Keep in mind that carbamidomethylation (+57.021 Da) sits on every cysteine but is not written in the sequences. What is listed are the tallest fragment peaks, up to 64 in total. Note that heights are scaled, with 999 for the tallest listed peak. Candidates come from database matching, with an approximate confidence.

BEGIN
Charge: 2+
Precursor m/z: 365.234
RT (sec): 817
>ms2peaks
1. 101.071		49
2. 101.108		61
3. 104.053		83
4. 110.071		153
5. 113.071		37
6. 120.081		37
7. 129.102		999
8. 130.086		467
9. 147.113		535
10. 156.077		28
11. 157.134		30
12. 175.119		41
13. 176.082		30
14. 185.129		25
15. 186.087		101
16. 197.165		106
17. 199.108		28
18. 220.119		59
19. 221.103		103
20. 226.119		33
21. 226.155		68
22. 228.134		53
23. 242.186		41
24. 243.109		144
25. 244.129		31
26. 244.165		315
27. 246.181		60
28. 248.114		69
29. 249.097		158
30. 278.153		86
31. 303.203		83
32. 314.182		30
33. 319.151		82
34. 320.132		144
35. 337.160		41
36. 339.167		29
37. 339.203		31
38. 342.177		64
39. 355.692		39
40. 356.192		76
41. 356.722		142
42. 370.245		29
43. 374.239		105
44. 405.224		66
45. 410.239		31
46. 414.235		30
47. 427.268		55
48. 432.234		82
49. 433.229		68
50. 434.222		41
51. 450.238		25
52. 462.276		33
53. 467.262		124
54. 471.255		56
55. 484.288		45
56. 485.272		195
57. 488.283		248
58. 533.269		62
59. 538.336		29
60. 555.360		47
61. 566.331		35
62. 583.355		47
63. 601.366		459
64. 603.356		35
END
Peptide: KLNAGVK
Match confidence: 99%
Other candidates: n/a
Mods: none; Elemental formula: C32H60N10O9; Organism: Bacillus amyloliquefaciens; Neutral mass: 728.453 Da; Cleavage: one end was not made by the enzyme; Stretches of unproven order: none
Peak labels: 101.108 a1, 129.102 y1-H2O, 130.086 y1-NH3, 147.113 y1, 228.134 int(AGV), 242.186 b2, 243.109 int(NAG), 246.181 y2, 303.203 y3, 339.203 b3-NH3, 342.177 int(NAGV), 356.192 int(LNAG), 356.722 prec-NH3(2+), 374.239 y4, 410.239 b4-NH3, 427.268 b4, 467.262 b5-NH3, 471.255 y5-NH3, 484.288 b5, 488.283 y5, 555.360 a6, 566.331 b6-NH3, 583.355 b6, 601.366 y6

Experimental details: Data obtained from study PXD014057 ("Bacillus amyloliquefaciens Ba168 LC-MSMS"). The origin of the sample is Bacillus amyloliquefaciens. Conditions of this sample: strain: Ba168 (CGMCC 6462); material: culture supernatant proteins; medium: inorganic nitrogen medium (glucose, ammonium sulfate); time: 72 h; extract: ammonium sulfate precipitate, tryptic digest. Digest: trypsin. For these measurements the instrument was Q Exactive.